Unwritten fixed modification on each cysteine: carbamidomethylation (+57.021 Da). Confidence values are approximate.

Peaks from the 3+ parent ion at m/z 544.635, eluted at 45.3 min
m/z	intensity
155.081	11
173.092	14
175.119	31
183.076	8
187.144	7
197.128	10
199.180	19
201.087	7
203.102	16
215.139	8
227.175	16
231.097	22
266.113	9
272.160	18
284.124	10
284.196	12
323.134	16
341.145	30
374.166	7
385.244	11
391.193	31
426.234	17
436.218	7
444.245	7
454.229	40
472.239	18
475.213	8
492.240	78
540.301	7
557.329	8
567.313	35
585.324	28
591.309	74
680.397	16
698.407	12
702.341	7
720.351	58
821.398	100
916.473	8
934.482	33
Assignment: EATGLLIITEVTSER
Match probability: 99%
Mods: none; Formula: C70H122N18O26; Matched intensity: 92%; Bond coverage: 10 of 14; Protein: Phospho-2-dehydro-3-deoxyheptonate aldolase (Cthe_1795, A3DGD7); Residues: 155-169
What each peak is:
- 173.09: a2
- 175.12: y1
- 183.08: b2-H2O
- 187.14: int IT-CO
- 197.13: int IT-H2O
- 199.18: int LL-CO
- 201.09: b2
- 203.10: int TE-CO
- 215.14: int IT
- 227.18: int LL
- 231.10: int TE
- 272.16: int TGL
- 284.12: b3-H2O
- 284.20: int GLL
- 341.15: b4-H2O
- 374.17: y3-NH3
- 385.24: int TGLL
- 391.19: y3
- 444.25: a5
- 454.23: b5-H2O
- 472.24: b5
- 475.21: y4-NH3
- 492.24: y4
- 557.33: a6
- 567.31: b6-H2O
- 585.32: b6
- 591.31: y5
- 680.40: b7-H2O
- 698.41: b7
- 702.34: y6-H2O
- 720.35: y6
- 821.40: y7
- 916.47: y8-H2O
- 934.48: y8

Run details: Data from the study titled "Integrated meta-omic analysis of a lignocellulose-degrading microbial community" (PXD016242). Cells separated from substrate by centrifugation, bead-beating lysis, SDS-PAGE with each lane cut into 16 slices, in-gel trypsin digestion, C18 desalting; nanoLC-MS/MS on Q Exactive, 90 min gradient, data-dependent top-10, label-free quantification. Sample details: organism: SEM1b microbial consortium (Ruminiclostridium thermocellum, Coprothermobacter proteolyticus, Methanothermobacter thermautotrophicus and others); material: cells from culture; medium: spruce cellulose medium; time: 13 h. The protease here was trypsin. Note that the data were acquired on Q Exactive with HCD fragmentation.